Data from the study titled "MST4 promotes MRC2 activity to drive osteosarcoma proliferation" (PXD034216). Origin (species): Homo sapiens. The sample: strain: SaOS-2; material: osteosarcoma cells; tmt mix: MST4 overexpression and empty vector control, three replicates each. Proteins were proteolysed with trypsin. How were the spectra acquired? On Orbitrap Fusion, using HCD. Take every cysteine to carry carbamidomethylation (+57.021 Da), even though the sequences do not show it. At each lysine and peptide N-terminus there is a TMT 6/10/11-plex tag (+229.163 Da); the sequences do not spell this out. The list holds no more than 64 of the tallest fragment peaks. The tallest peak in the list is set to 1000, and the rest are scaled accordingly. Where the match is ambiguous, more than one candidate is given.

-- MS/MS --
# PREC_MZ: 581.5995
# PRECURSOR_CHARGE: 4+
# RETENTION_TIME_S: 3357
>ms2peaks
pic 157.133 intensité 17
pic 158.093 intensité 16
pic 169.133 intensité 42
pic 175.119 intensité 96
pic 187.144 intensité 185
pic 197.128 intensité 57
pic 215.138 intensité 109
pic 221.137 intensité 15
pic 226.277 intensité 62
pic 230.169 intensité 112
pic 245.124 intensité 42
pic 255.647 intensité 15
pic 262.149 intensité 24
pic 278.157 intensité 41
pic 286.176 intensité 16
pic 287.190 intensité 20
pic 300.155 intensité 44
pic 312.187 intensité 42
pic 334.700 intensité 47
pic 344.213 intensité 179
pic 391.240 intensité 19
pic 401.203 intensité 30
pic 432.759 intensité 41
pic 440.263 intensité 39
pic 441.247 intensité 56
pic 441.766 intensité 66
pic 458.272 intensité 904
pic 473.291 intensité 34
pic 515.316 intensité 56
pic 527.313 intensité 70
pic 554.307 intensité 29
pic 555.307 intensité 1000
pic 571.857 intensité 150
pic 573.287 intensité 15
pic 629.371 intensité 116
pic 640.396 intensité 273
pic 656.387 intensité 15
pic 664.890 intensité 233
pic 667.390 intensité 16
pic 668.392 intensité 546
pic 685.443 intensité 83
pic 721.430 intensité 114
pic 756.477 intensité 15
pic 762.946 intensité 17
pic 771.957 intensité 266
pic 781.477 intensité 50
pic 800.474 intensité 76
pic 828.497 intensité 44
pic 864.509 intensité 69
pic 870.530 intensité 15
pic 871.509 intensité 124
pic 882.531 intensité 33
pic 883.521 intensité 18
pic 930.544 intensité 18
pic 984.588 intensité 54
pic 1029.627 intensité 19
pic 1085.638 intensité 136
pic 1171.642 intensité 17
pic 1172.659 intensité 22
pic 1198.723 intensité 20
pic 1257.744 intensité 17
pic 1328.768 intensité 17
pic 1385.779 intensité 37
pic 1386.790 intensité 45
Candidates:
- GGPNIITLADIVKDPVSR - 99%
Mods: only the fixed ones
Monoisotopic mass: 2322.3677 Da
Error: +0.5 ppm
Intensity explained: 83%
Backbone bonds with an ion: 13 of 17
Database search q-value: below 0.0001
Measured neutral mass: 2322.369 Da
Residues the ladder does not order: P3-N4, V12-D14, P15-V16
Explained peaks:
mz,ion
158.093,y1-NH3
169.133,internal-PV-CO
175.119,y1
187.144,internal-IT-CO
197.128,internal-PV
215.138,internal-IT
230.169,tag ion
245.124,y2-NH3
262.149,y2
286.176,internal-TLA
287.190,b1
300.155,internal-LAD
344.213,b2
401.203,internal-TLAD
440.263,y4-H2O
441.247,y4-NH3
458.272,y4
473.291,internal-KD
515.316,y7(2+)
527.313,a4
555.307,b4
571.857,y8(2+)
629.371,y9(2+)
640.396,a5
664.890,y10(2+)
668.392,b5
685.443,internal-DIVK
721.430,y11(2+)
762.946,y12-H2O(2+)
771.957,y12(2+)
781.477,b6
828.497,y13(2+)
864.509,b7-H2O
882.531,b7
1029.627,y7
1257.744,y9
1328.768,y10